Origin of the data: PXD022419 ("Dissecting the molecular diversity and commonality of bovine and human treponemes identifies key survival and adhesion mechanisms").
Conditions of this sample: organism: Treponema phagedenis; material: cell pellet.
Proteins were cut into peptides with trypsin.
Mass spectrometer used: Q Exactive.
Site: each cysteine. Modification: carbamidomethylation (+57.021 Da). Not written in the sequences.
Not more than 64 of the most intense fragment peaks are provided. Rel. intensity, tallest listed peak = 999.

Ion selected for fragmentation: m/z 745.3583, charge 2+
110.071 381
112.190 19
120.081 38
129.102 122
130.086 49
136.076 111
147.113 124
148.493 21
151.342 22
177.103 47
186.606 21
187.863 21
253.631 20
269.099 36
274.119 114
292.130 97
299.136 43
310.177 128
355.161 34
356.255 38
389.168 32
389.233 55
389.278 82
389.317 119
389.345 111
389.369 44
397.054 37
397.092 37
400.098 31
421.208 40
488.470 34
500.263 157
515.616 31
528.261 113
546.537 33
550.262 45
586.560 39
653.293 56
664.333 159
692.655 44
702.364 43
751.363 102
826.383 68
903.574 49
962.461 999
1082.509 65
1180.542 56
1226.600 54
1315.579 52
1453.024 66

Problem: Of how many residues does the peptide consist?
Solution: The peptide has 13 residues.

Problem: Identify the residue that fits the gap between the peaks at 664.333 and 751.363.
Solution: Taking the difference yields 87.030, in agreement with serine (S), residue mass 87.032.

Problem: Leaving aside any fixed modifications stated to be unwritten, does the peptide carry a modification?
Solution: No, none.

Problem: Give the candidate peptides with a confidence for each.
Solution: GFSVHPNSPQEYK (0.99)

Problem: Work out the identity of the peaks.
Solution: imm(H) 110.07, imm(F) 120.08, y1-18 129.10, y1-17 130.09, imm(Y) 136.08, y1 147.11, a2 177.10, b3-18 274.12, b3 292.13, int(PNS) 299.14, y2 310.18, int(PQE) 355.16, y3-18 421.21, a5 500.26, b5 528.26, y9^2+ 550.26, int(PNSPQE) 653.29, y5 664.33, y6 751.36, b8 826.38, y8 962.46, b11 1180.54